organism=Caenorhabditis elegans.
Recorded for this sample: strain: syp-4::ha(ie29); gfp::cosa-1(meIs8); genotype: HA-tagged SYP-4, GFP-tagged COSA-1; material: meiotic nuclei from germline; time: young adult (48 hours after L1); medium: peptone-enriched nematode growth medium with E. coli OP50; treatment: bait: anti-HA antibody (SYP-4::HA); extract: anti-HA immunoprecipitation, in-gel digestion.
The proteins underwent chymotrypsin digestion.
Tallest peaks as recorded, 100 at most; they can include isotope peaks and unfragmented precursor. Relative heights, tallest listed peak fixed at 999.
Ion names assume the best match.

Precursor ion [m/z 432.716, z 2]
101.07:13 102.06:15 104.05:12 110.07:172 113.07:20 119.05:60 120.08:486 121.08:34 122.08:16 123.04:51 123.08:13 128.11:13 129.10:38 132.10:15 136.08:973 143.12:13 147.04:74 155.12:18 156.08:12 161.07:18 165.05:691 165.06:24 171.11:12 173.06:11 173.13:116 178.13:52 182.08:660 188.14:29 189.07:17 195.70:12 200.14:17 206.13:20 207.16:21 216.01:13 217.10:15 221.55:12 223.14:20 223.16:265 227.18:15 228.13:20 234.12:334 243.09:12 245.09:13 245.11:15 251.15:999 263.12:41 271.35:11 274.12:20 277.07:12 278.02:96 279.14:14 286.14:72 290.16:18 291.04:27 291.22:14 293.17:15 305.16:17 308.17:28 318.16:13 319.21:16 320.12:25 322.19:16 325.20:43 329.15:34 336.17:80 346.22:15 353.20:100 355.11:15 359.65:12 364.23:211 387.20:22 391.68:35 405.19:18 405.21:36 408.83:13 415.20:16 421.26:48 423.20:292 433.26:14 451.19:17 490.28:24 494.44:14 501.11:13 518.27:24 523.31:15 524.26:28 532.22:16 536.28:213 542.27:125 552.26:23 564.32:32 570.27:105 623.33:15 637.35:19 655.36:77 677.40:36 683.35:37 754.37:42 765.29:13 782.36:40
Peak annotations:
H immonium: 110.07
F immonium: 120.08
F immonium 13C: 121.08
Y immonium: 136.08
internal IG-CO: 143.12
internal IG: 171.11
internal GD: 173.06
y1: 182.08
a2: 223.16
b2: 251.15
internal IGD: 286.14
internal HIG: 308.17
internal GDF: 320.12
y2: 329.15
b3-H2O: 346.22
b3: 364.23
b4: 421.26
internal HIGD: 423.20
b5-H2O: 518.27
b5: 536.28
a6: 655.36
b6: 683.35
First choice: IHIGDFY
Assignment confidence: 85%
Close rivals: HLDGLFY (15%)
Another sequence also explains some of the peaks.
PTMs: none
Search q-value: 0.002
Protein: Long chain fatty acid elongase 6 (elo-6, Q20303)
Position in protein: 99-105
Neutral mass: 863.417 Da
Order taken from the database: I1-H2